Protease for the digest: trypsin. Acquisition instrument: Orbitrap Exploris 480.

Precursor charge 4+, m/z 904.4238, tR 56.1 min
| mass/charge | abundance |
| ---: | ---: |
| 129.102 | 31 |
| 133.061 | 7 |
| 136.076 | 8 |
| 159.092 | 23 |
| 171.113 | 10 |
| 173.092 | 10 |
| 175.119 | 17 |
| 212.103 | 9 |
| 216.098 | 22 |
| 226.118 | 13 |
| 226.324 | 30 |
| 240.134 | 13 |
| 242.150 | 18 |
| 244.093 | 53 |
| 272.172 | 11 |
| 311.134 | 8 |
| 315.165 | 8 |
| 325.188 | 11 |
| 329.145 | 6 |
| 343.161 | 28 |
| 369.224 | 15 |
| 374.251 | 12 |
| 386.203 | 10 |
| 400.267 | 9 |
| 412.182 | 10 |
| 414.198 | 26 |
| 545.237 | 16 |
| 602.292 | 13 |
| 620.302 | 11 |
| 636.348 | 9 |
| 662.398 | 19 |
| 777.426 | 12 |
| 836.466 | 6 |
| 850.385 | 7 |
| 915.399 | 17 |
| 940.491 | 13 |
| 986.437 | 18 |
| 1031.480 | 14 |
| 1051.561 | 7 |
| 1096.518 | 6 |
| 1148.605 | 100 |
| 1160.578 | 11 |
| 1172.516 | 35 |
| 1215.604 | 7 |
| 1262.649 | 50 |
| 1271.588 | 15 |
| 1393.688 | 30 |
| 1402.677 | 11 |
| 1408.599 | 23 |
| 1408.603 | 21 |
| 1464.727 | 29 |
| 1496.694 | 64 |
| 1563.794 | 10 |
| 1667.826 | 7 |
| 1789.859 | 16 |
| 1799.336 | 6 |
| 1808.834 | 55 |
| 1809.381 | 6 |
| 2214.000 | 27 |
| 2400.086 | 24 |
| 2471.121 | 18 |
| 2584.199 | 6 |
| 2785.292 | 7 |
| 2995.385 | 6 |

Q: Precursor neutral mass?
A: Result 3613.666 Da; calc: (m/z − 1.00728) × 4.

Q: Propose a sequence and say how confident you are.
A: EAQKYPNAELAWC[Carbamidomethyl]QEEHKNQGYYDYVKPR
Match confidence: confident

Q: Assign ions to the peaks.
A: imm. Y (136.076), imm. W (159.092), a2 (173.092), y1 (175.119), y2 (272.172), b3-H2O (311.134), b3 (329.145), y3 (400.267), int. PNAE (412.182), b5-H2O (602.292), b5 (620.302), y5 (662.398), y6 (777.426), y7 (940.491), b9 (1031.480), y9 (1160.578), b11 (1215.604), y11 (1402.677), y13 (1667.826), y17 (2214.000), y18 (2400.086), y19 (2471.121), y20 (2584.199), y24 (2995.385)

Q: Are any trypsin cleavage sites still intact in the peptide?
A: The enzyme failed to cut after K4 and K18, giving a count of 2.